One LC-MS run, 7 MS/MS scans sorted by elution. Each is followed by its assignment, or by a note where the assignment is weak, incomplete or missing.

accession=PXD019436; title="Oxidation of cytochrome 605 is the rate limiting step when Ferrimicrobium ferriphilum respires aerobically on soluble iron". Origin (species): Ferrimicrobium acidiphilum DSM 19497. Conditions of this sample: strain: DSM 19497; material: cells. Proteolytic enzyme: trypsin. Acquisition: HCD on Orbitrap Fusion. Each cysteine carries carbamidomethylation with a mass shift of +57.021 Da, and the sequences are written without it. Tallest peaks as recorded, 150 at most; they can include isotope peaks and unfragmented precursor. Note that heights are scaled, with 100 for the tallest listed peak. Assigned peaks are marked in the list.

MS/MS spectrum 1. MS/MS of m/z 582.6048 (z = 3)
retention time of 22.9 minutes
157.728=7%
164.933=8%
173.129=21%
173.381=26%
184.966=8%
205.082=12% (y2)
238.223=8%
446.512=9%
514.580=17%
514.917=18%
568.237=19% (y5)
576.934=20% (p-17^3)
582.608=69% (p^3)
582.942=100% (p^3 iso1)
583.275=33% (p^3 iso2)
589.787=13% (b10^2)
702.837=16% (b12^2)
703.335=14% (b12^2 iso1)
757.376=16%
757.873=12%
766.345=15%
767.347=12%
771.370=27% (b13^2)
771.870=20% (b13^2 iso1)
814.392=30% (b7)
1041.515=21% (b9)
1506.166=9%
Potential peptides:
* SARPTWDINHPEHAD 90%
Precursor error: +0.5 ppm; Explained intensity: 68%; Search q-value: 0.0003; Protein's organism: Ferrimicrobium acidiphilum

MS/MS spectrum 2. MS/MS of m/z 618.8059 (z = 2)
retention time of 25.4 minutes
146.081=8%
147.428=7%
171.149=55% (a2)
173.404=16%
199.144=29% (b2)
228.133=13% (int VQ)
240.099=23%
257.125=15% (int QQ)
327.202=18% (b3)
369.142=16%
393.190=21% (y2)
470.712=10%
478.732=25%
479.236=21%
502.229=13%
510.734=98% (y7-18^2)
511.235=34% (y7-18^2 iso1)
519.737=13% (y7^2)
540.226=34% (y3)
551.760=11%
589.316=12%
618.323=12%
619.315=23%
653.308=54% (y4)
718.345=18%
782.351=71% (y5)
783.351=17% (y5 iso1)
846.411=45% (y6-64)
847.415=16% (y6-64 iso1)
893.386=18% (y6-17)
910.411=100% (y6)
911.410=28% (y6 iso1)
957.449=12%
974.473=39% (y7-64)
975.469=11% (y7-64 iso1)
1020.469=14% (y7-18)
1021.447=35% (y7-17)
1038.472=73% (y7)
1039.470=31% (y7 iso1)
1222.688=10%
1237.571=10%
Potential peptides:
* VVQQELM(ox)W(diox)R 90%
Precursor error: +0.3 ppm; Explained intensity: 78%; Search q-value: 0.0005; Protein's organism: Ferrimicrobium acidiphilum

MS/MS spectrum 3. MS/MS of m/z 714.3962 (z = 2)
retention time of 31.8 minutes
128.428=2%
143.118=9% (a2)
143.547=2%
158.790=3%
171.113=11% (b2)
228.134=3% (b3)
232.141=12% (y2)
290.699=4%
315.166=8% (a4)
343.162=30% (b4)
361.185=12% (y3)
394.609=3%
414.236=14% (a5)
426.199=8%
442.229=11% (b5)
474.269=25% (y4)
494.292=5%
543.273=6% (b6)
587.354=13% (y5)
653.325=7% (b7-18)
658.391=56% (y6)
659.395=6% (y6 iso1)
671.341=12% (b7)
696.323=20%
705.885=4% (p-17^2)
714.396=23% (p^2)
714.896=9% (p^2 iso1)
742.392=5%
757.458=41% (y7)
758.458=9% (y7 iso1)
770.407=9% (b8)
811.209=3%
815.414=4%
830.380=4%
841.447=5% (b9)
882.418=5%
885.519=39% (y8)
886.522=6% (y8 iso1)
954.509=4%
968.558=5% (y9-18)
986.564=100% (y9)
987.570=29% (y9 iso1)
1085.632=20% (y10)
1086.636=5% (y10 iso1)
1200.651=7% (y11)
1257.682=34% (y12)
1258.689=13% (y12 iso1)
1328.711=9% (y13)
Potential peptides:
* VAGDVTQVAILEGR 99%
Precursor error: -0.1 ppm; Explained intensity: 89%; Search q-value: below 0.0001; Protein's organism: Ferrimicrobium acidiphilum

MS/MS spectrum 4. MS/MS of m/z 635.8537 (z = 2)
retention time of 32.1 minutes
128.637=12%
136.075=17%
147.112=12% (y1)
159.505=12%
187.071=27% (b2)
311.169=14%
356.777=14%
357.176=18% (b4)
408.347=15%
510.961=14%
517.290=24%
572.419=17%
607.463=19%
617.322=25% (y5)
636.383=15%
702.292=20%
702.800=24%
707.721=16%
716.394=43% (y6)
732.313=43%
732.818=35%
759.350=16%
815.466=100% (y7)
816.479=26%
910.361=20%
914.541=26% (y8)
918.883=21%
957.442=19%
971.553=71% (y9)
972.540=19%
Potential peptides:
* GELGVVVNNLQ(deam)K 45%
* GELGVVVN(deam)NLQK 25%
* GELGVVVNN(deam)LQK 25%
Protein's organism: Ferrimicrobium acidiphilum

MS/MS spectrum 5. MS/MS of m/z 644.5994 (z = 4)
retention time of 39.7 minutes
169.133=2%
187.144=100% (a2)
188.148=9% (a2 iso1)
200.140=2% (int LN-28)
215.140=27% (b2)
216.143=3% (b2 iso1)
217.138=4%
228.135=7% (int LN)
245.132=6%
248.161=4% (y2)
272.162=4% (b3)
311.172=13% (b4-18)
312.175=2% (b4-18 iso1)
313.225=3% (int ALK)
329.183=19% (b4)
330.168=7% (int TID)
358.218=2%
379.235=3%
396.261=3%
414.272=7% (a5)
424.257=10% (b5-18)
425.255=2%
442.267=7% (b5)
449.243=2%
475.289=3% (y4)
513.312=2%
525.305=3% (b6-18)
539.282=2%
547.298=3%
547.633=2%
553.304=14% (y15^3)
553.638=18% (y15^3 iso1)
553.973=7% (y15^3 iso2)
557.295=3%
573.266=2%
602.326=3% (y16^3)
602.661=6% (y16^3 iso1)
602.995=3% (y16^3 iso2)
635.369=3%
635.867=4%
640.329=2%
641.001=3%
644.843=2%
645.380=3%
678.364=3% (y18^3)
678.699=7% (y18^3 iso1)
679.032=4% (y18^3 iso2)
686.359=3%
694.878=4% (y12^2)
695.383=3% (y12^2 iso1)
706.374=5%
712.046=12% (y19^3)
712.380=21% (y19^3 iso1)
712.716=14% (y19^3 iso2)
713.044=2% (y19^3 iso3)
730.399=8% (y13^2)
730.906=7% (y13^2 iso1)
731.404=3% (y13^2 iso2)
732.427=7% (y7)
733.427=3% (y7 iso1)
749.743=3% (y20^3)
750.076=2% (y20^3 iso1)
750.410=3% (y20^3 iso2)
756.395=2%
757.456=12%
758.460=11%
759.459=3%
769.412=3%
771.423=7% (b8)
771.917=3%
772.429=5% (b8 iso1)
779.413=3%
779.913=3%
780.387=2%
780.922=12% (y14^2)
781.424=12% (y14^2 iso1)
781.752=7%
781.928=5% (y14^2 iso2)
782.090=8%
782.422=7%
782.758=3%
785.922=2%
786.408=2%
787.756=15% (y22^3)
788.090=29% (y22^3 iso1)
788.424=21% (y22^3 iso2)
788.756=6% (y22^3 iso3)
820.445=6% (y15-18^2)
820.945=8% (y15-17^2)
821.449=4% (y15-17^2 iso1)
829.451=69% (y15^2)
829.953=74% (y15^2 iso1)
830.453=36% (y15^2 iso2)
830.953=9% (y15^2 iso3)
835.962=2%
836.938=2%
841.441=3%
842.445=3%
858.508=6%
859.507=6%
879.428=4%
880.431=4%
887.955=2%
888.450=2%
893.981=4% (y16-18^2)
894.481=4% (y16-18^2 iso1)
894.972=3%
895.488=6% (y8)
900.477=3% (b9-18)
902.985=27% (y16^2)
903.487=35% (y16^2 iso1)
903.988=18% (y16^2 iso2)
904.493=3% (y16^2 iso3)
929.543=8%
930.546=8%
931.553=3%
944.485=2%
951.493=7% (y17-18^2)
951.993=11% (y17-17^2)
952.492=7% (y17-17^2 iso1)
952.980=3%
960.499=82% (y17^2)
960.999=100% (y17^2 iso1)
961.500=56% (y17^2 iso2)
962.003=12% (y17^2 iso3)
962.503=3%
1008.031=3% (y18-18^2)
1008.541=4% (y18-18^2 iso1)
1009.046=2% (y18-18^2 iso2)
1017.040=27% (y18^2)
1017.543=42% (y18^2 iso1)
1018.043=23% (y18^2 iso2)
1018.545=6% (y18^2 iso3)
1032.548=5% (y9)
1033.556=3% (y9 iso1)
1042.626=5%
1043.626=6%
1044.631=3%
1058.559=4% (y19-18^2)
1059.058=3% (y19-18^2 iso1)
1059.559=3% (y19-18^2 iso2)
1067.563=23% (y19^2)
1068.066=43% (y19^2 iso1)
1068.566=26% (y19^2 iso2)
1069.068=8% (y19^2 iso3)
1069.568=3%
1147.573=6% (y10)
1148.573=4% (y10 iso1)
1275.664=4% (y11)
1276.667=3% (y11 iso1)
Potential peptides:
* TLGGITIDFPTALKDHYSGLNITK 99%
Precursor error: -0.3 ppm; Explained intensity: 86%; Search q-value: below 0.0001; Protein's organism: Ferrimicrobium acidiphilum

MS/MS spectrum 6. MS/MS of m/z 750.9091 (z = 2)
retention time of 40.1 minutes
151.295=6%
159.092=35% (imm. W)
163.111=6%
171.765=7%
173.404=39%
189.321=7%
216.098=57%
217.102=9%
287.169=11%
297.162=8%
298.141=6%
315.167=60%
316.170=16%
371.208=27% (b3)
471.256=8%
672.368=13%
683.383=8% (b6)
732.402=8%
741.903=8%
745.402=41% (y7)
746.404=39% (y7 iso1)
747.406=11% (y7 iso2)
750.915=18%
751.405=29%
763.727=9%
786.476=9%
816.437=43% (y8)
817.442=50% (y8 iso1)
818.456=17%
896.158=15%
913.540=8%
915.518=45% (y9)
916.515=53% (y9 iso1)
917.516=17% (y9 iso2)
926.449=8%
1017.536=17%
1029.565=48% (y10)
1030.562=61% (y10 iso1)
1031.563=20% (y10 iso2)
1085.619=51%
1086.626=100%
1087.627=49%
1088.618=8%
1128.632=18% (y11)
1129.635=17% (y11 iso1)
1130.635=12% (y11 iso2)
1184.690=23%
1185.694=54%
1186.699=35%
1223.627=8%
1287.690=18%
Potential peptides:
* ALWVNVAPATGFPR via the M+2 peak 75%

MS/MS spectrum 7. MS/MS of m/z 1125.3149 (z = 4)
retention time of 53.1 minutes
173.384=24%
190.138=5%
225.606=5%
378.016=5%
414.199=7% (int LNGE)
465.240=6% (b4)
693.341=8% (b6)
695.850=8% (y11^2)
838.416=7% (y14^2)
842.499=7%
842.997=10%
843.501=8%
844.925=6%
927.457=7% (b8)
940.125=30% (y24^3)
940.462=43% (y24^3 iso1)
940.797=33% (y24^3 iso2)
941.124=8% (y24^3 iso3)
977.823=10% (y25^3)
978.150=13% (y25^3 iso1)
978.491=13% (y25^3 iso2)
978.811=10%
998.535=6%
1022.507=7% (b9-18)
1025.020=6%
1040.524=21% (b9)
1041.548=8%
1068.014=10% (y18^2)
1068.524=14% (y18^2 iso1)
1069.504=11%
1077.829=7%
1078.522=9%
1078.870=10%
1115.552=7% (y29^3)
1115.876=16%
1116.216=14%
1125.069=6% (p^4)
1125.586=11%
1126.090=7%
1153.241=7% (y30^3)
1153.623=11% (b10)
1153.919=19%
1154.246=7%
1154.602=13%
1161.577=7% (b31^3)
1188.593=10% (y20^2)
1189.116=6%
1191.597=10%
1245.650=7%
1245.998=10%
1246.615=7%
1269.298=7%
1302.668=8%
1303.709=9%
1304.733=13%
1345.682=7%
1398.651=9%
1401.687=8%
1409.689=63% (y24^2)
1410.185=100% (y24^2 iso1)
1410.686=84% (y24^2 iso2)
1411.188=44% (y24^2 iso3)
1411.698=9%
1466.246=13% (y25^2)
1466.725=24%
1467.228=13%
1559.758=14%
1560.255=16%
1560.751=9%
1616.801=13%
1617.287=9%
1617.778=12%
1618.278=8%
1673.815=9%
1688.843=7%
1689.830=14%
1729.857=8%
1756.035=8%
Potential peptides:
* STYLEVAYLLLNGELPTEDQLSSWVGEVTHHTFIHENVR via the M+1 peak 70%
* STYLEVAYLLLN(deam)GELPTEDQLSSWVGEVTHHTFIHENVR 15%
Protein's organism: Ferrimicrobium acidiphilum